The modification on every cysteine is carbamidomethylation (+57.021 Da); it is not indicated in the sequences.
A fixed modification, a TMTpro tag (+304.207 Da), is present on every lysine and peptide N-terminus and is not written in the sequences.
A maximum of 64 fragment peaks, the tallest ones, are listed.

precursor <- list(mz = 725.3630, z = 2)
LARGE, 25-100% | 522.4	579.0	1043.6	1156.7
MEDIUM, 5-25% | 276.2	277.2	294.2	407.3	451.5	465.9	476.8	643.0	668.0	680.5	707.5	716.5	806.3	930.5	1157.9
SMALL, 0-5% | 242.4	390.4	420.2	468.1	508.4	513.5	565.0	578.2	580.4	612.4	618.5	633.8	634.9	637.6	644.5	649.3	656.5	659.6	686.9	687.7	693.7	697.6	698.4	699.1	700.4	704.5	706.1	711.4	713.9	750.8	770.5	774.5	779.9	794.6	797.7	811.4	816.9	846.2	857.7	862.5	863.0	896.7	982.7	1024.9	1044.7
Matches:
#1 YGMNCLIQF - 99%
Mods: only the fixed ones; Formula: C59[13C]7H101N13[15N]2O17S2; Calculated monoisotopic mass: 1448.7117 Da; Intensity explained: 43%; Bond coverage: 6 of 8; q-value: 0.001; Protein match: NADP-dependent malic enzyme (Me1, P06801); Position in protein: 236-244; Measured neutral mass: 1448.711 Da
Assigned peaks: 276.2 -> y2-H2O, 294.2 -> y2, 407.3 -> y3, 656.5 -> b3, 680.5 -> y5, 716.5 -> prec-H2O^2+, 770.5 -> b4, 794.6 -> y6, 930.5 -> b5, 982.7 -> y8, 1043.6 -> b6, 1044.7 -> b6 iso1, 1156.7 -> b7, 1157.9 -> b7 iso1

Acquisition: Taxon: Mus musculus. The enzyme used for digestion was trypsin. Acquisition details: instrument Orbitrap Eclipse, fragmentation CID. Expect fragment mass errors of up to 0.5 m/z.